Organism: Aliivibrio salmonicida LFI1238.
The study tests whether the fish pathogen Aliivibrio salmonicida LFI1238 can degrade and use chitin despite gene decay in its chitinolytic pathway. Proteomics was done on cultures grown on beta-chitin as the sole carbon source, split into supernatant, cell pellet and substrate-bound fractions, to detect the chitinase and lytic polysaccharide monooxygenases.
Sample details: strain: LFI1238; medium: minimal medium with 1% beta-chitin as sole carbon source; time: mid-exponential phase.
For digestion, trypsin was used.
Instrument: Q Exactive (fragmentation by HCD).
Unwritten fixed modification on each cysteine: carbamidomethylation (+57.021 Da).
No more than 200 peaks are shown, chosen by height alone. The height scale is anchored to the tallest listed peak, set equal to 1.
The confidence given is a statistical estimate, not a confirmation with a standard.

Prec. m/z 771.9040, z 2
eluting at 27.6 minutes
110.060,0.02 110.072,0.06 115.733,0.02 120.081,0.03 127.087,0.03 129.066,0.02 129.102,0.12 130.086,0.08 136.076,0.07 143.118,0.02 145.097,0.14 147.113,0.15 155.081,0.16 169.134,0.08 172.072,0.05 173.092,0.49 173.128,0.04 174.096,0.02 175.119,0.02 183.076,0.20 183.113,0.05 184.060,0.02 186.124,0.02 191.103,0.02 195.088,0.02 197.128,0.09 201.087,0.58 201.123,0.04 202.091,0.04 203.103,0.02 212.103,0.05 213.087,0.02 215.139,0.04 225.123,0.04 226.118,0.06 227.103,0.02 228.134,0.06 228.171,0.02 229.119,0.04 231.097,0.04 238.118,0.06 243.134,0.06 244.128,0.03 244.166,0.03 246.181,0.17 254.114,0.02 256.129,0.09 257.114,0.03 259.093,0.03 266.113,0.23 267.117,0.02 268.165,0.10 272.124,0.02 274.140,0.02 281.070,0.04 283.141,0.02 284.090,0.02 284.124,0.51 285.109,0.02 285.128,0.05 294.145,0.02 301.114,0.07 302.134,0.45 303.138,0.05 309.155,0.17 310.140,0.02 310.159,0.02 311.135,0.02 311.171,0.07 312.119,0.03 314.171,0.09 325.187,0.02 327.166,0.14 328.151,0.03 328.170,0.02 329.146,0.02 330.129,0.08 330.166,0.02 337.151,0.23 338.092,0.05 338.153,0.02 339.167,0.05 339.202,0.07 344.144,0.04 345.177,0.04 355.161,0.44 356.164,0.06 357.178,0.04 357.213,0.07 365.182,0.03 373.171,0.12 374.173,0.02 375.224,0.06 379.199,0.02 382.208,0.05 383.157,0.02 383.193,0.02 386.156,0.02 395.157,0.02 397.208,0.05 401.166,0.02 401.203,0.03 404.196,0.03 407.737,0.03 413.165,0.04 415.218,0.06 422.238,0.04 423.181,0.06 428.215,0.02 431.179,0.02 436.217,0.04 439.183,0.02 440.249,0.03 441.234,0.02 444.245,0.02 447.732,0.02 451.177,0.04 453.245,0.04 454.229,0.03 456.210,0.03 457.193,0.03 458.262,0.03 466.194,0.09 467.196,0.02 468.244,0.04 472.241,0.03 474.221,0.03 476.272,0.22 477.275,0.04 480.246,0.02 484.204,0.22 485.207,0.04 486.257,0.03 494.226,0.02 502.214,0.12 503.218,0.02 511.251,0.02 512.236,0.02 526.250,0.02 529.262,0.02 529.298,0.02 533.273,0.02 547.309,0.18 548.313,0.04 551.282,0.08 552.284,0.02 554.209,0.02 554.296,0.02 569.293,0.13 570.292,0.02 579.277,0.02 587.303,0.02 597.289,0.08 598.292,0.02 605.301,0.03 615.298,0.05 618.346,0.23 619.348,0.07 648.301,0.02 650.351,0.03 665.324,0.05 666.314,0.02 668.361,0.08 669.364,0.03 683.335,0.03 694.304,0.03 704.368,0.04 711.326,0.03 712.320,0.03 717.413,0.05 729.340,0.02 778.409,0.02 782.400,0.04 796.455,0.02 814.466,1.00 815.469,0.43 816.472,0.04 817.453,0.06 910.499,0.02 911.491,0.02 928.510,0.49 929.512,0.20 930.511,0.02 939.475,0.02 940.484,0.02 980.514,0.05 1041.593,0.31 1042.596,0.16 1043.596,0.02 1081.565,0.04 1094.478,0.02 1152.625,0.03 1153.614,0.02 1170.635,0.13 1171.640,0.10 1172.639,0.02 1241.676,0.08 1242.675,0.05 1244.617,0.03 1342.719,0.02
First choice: EATAELNPVAATEVK
How sure: very high, 99%
Competing matches: none
Formula: C66H111N17O25
Theoretical neutral mass: 1541.7937 Da
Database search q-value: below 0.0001
Ion assignments: 129.102 y1-H2O; 130.086 y1-NH3; 147.113 y1; 169.134 PV-CO internal; 173.092 a2; 174.096 a2 M+1; 183.076 b2-H2O; 197.128 PV internal; 201.087 b2; 201.123 EV-CO internal; 202.091 b2 M+1; 203.103 TE-CO internal; 212.103 NP internal; 213.087 TE-H2O internal; 215.139 EL-CO internal; 225.123 EL-H2O internal; 226.118 ATA-H2O internal; 228.134 LN internal; 228.171 y2-H2O; 229.119 EV internal; 231.097 TE internal; 243.134 EL internal; 244.128 ATA internal; 246.181 y2; 268.165 PVA internal; 274.140 a3; 284.124 b3-H2O; 285.128 b3-H2O M+1; 302.134 b3; 303.138 b3 M+1; 311.171 NPV internal; 314.171 AEL internal; 325.187 LNP internal; 330.166 TEV internal; 339.167 ELN-H2O internal; 339.202 PVAA internal; 345.177 a4; 355.161 b4-H2O; 356.164 b4-H2O M+1; 357.178 ELN internal; 357.213 y3-H2O; 373.171 b4; 374.173 b4 M+1; 375.224 y3; 382.208 NPVA internal; 401.203 ATEV internal; 407.737 y8(2+); 415.218 TAEL internal; 428.215 AELN internal; 440.249 PVAAT internal; 454.229 ELNP internal; 458.262 y4-H2O; 474.221 a5; 476.272 y4; 477.275 y4 M+1; 484.204 b5-H2O; 485.207 b5-H2O M+1; 502.214 b5; 503.218 b5 M+1; 529.298 y5-H2O; 547.309 y5; 548.313 y5 M+1; 569.293 PVAATE internal; 570.292 PVAATE internal M+1; 587.303 a6; 597.289 b6-H2O; 598.292 b6-H2O M+1; 615.298 b6; 618.346 y6; 619.348 y6 M+1; 711.326 b7-H2O; 712.320 b7-NH3; 717.413 y7; 729.340 b7; 796.455 y8-H2O; 814.466 y8; 815.469 y8 M+1; 816.472 y8 M+2; 910.499 y9-H2O; 911.491 y9-NH3; 928.510 y9; 929.512 y9 M+1; 930.511 y9 M+2; 1041.593 y10; 1042.596 y10 M+1; 1043.596 y10 M+2; 1152.625 y11-H2O; 1153.614 y11-NH3; 1170.635 y11; 1171.640 y11 M+1; 1172.639 y11 M+2; 1241.676 y12; 1242.675 y12 M+1; 1342.719 y13
Probable co-eluting peptide: NGEYTYIVNTASGR (2+, m/z 772.87): 172.072 b2; 175.119 y1; 301.114 b3; 605.301 y6; 704.368 y7; 817.453 y8; 980.514 y9; 1081.565 y10